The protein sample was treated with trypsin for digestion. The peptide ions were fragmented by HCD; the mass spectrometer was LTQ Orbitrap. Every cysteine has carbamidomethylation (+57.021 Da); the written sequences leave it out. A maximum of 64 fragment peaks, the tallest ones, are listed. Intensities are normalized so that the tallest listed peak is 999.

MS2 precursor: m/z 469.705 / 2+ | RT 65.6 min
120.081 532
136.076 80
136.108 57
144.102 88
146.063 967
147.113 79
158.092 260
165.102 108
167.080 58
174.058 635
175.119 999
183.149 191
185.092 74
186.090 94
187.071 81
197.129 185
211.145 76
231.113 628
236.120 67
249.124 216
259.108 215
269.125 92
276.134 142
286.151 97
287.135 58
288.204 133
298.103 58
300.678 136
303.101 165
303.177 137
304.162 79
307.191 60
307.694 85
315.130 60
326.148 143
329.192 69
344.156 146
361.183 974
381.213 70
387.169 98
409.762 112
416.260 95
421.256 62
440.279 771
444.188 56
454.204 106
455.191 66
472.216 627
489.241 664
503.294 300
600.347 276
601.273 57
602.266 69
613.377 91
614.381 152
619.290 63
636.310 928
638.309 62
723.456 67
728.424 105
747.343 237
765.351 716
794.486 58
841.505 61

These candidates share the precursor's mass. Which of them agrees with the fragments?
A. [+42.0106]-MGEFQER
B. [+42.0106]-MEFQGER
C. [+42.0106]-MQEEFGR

B; [+42.0106]-MEFQGER. The number of matched b and y ions is 4 for A, 8 for B and 3 for C.

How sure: 0.99
Peak assignments:
175.119	y1
304.162	y2
361.183	y3
489.241	y4
636.310	y5
765.351	y6
174.058	b1
303.101	b2
158.092	y1-NH3
286.151	y2-H2O
287.135	y2-NH3
344.156	y3-NH3
472.216	y4-NH3
236.120	y4-H2O(2+)
619.290	y5-NH3
747.343	y6-H2O
146.063	a1
187.071	int. GE
276.134	int. FQ
315.130	int. QGE
120.081	F immonium